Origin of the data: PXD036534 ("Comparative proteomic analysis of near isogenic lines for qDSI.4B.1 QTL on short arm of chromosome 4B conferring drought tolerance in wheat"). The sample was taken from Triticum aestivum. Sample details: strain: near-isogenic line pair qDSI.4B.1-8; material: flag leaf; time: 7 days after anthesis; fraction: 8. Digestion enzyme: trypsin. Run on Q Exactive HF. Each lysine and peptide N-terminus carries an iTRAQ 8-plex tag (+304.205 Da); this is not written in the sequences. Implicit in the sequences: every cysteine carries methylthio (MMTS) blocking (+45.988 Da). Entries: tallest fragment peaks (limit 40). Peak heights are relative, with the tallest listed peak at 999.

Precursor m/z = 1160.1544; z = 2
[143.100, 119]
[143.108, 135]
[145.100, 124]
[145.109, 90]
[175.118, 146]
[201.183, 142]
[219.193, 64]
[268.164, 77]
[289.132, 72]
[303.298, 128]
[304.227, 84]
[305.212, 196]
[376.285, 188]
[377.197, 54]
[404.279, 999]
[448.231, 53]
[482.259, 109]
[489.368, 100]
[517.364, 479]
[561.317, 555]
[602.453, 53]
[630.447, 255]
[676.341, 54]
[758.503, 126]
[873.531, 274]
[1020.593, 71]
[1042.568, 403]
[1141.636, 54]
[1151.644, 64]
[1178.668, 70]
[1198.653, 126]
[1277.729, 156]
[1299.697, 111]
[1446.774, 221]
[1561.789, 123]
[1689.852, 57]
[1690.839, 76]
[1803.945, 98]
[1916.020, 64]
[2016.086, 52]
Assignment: VLLQDFTGVPAVVDLAAMR (prob. 99%)
Chemical formula: C98[13C]7H175N26[15N]O29S
Calculated mass: 2318.2975 Da
Mass error: -1.4 ppm
Bonds covered: 14 of 18
Residues whose order the peaks leave open: P10-V13, A17-M18
Fragment annotation:
175.118 y1
268.164 internal VPA
289.132 y2-NH3
305.212 cleaved tag
376.285 a1
377.197 y3
404.279 b1
448.231 y4
482.259 internal PAVVD
489.368 a2
517.364 b2
561.317 y5
602.453 a3
630.447 b3
676.341 y6
758.503 b4
873.531 b5
1020.593 b6
1042.568 y10
1141.636 y11
1151.644 prec-NH3^2
1178.668 b8
1198.653 y12
1277.729 b9
1299.697 y13
1446.774 y14
1561.789 y15
1689.852 y16
1916.020 y18